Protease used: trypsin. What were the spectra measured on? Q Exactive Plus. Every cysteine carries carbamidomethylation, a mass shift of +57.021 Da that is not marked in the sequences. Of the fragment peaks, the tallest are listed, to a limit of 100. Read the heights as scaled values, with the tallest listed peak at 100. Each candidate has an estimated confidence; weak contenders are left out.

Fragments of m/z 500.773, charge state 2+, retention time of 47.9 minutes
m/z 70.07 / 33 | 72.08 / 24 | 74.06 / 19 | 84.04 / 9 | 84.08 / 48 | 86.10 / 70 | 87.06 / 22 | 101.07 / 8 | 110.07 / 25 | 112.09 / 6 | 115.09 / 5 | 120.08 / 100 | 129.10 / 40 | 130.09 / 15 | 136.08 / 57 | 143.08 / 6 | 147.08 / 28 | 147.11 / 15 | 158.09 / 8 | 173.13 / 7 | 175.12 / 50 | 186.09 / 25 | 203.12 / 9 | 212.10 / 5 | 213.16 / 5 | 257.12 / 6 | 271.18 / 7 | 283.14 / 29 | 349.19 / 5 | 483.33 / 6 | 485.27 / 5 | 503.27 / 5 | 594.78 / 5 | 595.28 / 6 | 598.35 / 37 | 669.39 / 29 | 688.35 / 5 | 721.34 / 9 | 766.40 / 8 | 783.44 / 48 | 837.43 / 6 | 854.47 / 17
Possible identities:
1. KVADALANAAG [99%]
Mods: none; Calculated monoisotopic mass: 999.5349 Da; Bonds covered: 5 of 10; Peptide ends: one end was not made by the enzyme; Order not fixed by the main ion series: K1-A5, A10-G11
Fragment ions:
imm(V) 72.08
imm(K-NH3) 84.08
imm(L/I) 86.10
imm(N) 87.06
y2 147.08
ANA internal 257.12
b5 485.27
b6 598.35
b7 669.39
b8 783.44
b9 854.47